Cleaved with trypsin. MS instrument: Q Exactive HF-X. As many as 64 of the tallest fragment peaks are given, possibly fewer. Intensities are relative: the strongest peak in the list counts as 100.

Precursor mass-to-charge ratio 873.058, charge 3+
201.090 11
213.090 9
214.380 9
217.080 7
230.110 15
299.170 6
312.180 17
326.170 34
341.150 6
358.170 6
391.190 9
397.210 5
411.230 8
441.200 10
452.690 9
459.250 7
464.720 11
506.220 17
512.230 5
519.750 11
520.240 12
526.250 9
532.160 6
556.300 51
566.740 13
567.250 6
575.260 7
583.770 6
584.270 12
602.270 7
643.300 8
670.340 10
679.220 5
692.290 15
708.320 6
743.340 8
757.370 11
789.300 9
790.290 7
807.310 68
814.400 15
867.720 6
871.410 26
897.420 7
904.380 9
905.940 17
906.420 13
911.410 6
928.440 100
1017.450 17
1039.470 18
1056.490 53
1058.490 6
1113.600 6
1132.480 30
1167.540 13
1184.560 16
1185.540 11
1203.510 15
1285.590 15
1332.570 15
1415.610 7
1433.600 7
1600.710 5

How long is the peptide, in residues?
24 amino acid residues.

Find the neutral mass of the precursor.
Take the m/z, subtract 1.00728, multiply what remains by 3, and you get 2616.152 Da.

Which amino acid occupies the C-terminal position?
Arginine (R).

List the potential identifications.
KFDDGEDPLDAETQQGGGSNPFHR
Assignment confidence: 99%

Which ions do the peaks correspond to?
312.180 is y2; 459.250 is y3; 556.300 is y4; 670.340 is y5; 757.370 is y6; 814.400 is y7; 871.410 is y8; 928.440 is y9; 464.720 is y9++; 1056.490 is y10; 1184.560 is y11; 1285.590 is y12; 643.300 is y12++; 743.340 is y14++; 1600.710 is y15; 905.940 is y17++; 391.190 is b3; 506.220 is b4; 692.290 is b6; 807.310 is b7; 904.380 is b8; 452.690 is b8++; 1017.450 is b9; 1132.480 is b10; 566.740 is b10++; 1203.510 is b11; 602.270 is b11++; 1332.570 is b12; 1433.600 is b13; 911.410 is y9-NH3; 1039.470 is y10-NH3; 519.750 is y10-H2O++; 520.240 is y10-NH3++; 1167.540 is y11-NH3; 583.770 is y11-H2O++; 584.270 is y11-NH3++; 897.420 is y17-NH3++; 789.300 is b7-H2O; 790.290 is b7-NH3; 1415.610 is b13-H2O; 326.170 is int DPL; 358.170 is int TQQ; 397.210 is int PLDA; 441.200 is int DPLD; 526.250 is int PLDAE

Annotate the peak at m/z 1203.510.
mz=1203.510; ion=b11; description=the first 11 residues (KFDDGEDPLDA), charge 1+

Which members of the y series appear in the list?
y2, y3, y4, y5, y6, y7, y8, y9, y10, y11, y12, y14, y15 and y17.

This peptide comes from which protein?
DnaJ homolog subfamily C member 3 (Dnajc3, Q9R0T3), residues 457 to 480.